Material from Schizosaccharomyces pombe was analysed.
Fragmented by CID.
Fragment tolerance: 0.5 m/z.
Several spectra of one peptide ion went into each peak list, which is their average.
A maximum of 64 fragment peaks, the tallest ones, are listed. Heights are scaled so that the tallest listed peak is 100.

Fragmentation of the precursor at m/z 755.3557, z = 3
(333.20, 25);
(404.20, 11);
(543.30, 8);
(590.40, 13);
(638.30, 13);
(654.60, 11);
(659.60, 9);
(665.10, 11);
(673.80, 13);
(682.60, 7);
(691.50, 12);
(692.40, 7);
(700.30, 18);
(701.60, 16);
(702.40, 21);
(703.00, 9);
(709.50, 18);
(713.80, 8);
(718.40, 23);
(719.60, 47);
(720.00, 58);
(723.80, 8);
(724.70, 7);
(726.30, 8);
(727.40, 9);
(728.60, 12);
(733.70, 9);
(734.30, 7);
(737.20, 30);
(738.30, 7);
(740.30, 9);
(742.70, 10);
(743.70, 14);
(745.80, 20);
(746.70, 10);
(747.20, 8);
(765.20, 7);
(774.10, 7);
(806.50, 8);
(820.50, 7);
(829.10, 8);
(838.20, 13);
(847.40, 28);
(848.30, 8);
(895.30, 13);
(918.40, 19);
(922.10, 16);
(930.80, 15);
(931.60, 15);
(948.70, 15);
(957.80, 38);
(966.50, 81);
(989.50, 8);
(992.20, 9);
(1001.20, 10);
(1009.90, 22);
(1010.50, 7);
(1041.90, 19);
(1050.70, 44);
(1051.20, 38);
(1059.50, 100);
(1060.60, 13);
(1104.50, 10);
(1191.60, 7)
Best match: SIDKDANSTEVDAAEQDAASVK, 0.99
Modifications: none | Elemental formula: C91H150N26O41 | Theoretical neutral mass: 2263.0452 Da | Taxon: Schizosaccharomyces pombe | Order taken from the database: S1-V11
Labelled peaks: y3 333.20 | y4 404.20 | y6 590.40 | b12++ 638.30 | b13++ 673.80 | y7-H2O or b14-H2O++ 700.30 | b14++ 709.50 | y7 718.40 | b7-NH3 727.40 | b15++ 774.10 | b16++ 838.20 | y8 847.40 | y8 M+1 848.30 | b17++ 895.30 | y9 918.40 | b18-H2O++ 922.10 | b18++ 930.80 | b19-H2O++ or b19-NH3++ 957.80 | b19++ 966.50 | y10 989.50 | b20++ 1009.90 | b21-H2O++ 1050.70 | b21++ 1059.50 | y11 1104.50